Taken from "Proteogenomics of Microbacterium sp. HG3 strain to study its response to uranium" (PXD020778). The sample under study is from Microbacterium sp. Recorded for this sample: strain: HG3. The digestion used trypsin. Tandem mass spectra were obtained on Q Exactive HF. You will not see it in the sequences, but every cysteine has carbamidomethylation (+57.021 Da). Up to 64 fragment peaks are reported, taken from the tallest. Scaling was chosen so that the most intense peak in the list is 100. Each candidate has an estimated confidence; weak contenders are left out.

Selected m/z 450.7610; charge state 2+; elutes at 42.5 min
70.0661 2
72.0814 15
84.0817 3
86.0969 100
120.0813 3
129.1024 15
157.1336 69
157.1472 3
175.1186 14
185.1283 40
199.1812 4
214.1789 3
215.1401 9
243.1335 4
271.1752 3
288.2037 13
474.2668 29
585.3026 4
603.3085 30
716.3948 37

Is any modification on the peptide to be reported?
Modifications to report: none.

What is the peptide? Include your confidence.
ALLEGELR
How sure: 0.99

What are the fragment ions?
86.0969 = immonium L/I, 157.1336 = a2, 175.1186 = y1, 185.1283 = b2, 215.1401 = LE-CO internal, 243.1335 = LE internal, 271.1752 = y2-NH3, 288.2037 = y2, 474.2668 = y4, 585.3026 = y5-H2O, 603.3085 = y5, 716.3948 = y6